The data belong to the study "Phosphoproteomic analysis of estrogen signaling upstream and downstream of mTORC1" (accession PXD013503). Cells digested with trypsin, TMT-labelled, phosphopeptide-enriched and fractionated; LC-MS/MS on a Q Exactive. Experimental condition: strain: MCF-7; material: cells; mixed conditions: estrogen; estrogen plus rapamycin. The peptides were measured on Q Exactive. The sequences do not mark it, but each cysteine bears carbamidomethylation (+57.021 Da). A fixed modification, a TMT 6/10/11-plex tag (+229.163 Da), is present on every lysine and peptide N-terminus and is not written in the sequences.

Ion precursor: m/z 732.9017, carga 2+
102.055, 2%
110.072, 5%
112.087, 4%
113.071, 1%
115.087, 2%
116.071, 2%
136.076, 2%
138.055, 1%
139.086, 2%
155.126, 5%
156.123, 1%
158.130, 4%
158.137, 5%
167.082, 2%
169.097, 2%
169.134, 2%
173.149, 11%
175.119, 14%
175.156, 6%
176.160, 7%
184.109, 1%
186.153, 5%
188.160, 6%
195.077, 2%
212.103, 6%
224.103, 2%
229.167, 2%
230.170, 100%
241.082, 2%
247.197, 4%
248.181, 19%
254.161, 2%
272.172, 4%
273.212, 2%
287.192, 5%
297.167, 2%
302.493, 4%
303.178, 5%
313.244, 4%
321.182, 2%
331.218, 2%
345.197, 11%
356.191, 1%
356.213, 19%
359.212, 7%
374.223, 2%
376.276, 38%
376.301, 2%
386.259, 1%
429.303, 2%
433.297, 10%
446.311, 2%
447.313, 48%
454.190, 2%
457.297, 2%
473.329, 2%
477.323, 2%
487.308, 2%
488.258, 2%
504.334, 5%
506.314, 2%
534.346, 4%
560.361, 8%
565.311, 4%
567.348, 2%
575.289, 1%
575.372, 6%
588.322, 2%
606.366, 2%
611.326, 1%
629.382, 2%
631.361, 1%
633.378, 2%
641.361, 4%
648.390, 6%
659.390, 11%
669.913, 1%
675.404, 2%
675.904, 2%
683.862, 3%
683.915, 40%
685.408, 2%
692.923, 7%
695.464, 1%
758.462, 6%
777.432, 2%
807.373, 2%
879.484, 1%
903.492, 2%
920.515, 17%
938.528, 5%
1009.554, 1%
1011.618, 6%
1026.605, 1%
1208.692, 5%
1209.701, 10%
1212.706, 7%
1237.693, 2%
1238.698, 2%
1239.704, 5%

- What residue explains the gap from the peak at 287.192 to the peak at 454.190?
  For a gap of 166.998, the match is serine (S) with phosphorylation, with residue mass 166.998.

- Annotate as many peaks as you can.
  376.276	y1+ +K
447.313	y2+ +A
659.390	y4+ +PD
758.462	y5+ +V
1011.618	y7+ +PR
506.314	y7++
287.192	b1+ +G
454.190	b2+ +S[Phospho]
429.303	y2-H2O+
356.213	b2-H3PO4+
920.515	b7-H3PO4+
683.915	p-H3PO4++
565.311	PRVPD internal
112.087	immonium R-NH3
230.170	tag ion

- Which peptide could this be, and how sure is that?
  GS[Phospho]PRVPDAK [99%]

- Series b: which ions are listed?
  b1 and b2.